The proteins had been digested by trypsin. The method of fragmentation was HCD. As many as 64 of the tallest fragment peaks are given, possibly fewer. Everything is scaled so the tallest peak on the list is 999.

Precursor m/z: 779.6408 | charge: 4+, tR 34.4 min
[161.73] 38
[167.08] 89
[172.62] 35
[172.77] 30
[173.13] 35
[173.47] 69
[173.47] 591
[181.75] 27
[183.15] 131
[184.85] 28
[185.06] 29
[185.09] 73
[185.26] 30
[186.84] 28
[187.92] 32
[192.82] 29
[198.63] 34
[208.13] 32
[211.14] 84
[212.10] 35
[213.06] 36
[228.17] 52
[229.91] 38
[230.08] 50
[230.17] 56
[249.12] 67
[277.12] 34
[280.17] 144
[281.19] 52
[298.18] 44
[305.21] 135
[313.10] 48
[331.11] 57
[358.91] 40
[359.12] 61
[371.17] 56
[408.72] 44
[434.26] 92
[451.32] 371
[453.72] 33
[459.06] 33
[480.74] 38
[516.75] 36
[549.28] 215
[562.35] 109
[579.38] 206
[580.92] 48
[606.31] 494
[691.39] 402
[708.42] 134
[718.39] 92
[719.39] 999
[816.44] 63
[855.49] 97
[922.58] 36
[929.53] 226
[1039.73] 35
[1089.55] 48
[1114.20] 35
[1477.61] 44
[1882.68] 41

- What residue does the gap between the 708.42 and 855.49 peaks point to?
  Taking the difference yields 147.07, in agreement with phenylalanine (F), residue mass 147.07.

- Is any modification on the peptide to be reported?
  Yes, the peptide carries an iTRAQ 8-plex tag on the N-terminus, carbamidomethylation on C7 and an iTRAQ 8-plex tag on K22.

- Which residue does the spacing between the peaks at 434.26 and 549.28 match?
  Taking the difference yields 115.02, in agreement with aspartate (D), residue mass 115.03.

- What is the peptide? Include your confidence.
  [+304.2054]-EDGLPLC[+57.0215]TSVDNENDPSLFEQK[+304.2054] (0.99)

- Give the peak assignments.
  719.39 is b4, 606.31 is b3, 691.39 is y3-NH3, 451.32 is y1, 929.53 is b6, 549.28 is b2, 579.38 is y2, 280.17 is PSL-H2O internal, 305.21 is intact tag, 708.42 is y3, 183.15 is LP-CO internal, 562.35 is y2-NH3, 855.49 is y4, 434.26 is b1, 167.08 is PS-H2O internal, 211.14 is LP internal, 185.09 is PS internal, 249.12 is FE-CO internal, 816.44 is b5, 359.12 is DNE internal, 371.17 is PLC[+57.0215] internal, 230.08 is DN internal, 1089.55 is b7, 298.18 is PSL internal, 277.12 is FE internal

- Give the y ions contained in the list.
  y1, y2, y3 and y4.